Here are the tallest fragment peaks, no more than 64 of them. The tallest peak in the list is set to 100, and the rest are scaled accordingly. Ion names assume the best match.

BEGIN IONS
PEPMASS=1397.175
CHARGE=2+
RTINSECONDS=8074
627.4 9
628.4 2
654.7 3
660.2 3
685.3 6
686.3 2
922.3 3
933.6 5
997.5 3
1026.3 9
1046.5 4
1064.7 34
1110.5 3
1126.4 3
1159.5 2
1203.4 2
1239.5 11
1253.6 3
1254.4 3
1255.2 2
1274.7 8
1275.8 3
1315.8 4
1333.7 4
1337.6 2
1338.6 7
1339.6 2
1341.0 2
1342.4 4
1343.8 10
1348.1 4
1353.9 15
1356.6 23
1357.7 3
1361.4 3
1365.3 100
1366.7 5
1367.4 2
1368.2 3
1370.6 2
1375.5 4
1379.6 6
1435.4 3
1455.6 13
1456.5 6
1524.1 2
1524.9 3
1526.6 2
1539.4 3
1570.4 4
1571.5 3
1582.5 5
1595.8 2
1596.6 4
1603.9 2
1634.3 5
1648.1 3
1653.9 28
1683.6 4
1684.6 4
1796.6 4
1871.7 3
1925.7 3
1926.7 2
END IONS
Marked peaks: 660.2 y5 | 922.3 y7 | 1126.4 y9 | 1455.6 y12 | 1683.6 y14 | 1925.7 y16 | 1239.5 y20(2+) | 997.5 b6 | 1110.5 b7 | 1338.6 b9 | 1871.7 b14 | 1339.6 b9+i | 1456.5 y12+i | 1684.6 y14+i | 1926.7 y16+i
Proposed peptide: (+229.16)-SQM(+15.99)IYEIIDNSQGFYVC(+57.02)PVER 0.90
Modified residues: a TMT 6/10/11-plex tag on the N-terminus, oxidation on M3 and carbamidomethylation on C17
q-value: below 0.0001
Protein: Phosphoserine aminotransferase (Psat1, Q99K85)
Residues: 275-295
Order not shown by the fragments: Q2-Y5, I8-D9, N10-Q12, G13-F14, Y15-V16, C17-R21

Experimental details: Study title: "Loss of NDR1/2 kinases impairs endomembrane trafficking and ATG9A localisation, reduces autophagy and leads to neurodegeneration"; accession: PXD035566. Sample from Mus musculus. Experimental condition: strain: C57BL/6J background; material: hippocampus; time: postnatal day 20; extract: total proteome (phospho-enrichment flow-through), high-pH reversed-phase fraction; tmt mix: 5 control and 5 Ndr1/2 double knockout hippocampi; fraction: high-pH fraction 4. Enzyme: trypsin. These are CID spectra acquired on Orbitrap Eclipse. The fragment scans are low resolution (about ±0.5 m/z).